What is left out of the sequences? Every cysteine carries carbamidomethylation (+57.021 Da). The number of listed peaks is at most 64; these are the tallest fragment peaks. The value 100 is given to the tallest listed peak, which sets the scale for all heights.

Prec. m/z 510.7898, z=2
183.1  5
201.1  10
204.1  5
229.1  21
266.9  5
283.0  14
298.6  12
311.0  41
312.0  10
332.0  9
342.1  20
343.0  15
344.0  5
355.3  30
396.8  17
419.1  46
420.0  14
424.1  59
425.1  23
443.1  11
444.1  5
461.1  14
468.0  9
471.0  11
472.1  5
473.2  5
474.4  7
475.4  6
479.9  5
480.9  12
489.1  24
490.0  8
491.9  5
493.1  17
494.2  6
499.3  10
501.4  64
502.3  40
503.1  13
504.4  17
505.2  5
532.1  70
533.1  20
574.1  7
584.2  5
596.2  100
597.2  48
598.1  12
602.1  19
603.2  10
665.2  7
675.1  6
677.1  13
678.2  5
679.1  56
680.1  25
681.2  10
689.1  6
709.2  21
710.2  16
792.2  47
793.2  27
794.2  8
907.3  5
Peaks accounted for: 204.1 [y2], 332.0 [y3], 419.1 [y4], 532.1 [y5], 679.1 [y6], 792.2 [y7], 396.8 [y7(2+)], 907.3 [y8], 229.1 [b2], 342.1 [b3], 489.1 [b4], 602.1 [b5], 689.1 [b6], 471.0 [b4-18], 584.2 [b5-18], 574.1 [a5], 201.1 [a2 or y4-18(2+)], 501.4 [precursor-18(2+)], 420.0 [y4 M+1], 490.0 [b4 M+1], 533.1 [y5 M+1], 603.2 [b5 M+1], 680.1 [y6 M+1], 793.2 [y7 M+1]
Putative IDs:
1. LDLFLSQGK, probability 0.99
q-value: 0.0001; Order not fixed by the main ion series: G8-K9

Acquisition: The sample was digested using trypsin. The data were collected using CID fragmentation. Fragments were measured at unit resolution, so match them within 0.5 m/z.